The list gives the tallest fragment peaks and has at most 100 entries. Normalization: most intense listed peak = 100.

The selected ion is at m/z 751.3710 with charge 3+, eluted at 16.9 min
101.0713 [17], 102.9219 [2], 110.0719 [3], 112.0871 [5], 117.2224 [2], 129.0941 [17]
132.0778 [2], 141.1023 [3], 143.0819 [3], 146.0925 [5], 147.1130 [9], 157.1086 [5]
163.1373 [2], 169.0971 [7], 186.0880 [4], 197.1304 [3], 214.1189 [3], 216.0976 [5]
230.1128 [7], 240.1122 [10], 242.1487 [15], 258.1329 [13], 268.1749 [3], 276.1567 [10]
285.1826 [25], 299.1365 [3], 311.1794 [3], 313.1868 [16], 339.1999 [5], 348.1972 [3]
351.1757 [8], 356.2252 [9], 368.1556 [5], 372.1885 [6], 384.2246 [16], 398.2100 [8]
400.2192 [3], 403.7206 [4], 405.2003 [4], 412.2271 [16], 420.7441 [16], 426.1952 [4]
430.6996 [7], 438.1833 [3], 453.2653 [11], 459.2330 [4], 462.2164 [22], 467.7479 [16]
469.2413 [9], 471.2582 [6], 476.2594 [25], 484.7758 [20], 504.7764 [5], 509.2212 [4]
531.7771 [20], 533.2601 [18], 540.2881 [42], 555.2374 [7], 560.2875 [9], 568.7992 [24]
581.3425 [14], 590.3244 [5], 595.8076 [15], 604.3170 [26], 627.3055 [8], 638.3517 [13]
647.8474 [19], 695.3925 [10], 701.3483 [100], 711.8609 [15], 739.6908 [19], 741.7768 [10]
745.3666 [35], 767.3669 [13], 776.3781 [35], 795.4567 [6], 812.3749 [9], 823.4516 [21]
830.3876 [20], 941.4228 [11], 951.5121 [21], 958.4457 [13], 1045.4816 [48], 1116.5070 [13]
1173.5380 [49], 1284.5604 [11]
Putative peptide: RKPAQGGQQQGASQEPAAGEEK, confident
Precursor error: -1.3 ppm
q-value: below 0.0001
Protein match: Protein XRP2 (RP2, Q5ZHN4)
Observed mass: 2251.091 Da
Residues whose order the peaks leave open: R1-Q5, P16-A17
Peak annotations:
101.07	Q immonium
112.09	R-NH3 immonium
141.10	int PA-CO
143.08	int AA
147.11	y1
169.10	int PA
186.09	int QG
216.10	int SQ
268.17	b2-NH3
276.16	y2
311.18	b6-NH3++
339.20	b7-H2O++
348.20	b7++
351.18	y7++
403.72	b8-NH3++
405.20	y3
412.23	b8++
426.20	int QEPA
462.22	y4
467.75	b9-NH3++
476.26	b9++
531.78	b10-NH3++
533.26	y5
540.29	b10++
555.24	int PAAGEE
560.29	b11-NH3++
568.80	b11++
581.34	b5
595.81	b12-NH3++
604.32	b12++
695.39	b7
701.35	y7
711.86	b14++
745.37	parent-H2O+++
767.37	b15-H2O++
776.38	b15++
795.46	a8
812.37	y8-H2O
823.45	b8
830.39	y8
941.42	y9-NH3
951.51	b9
958.45	y9
1045.48	y10
1116.51	y11
1173.54	y12
1284.56	y13-NH3

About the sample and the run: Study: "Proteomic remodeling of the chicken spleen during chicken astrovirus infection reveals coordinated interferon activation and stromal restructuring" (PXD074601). Sample from Gallus gallus. Protease used: trypsin. Note that the instrument was Q Exactive.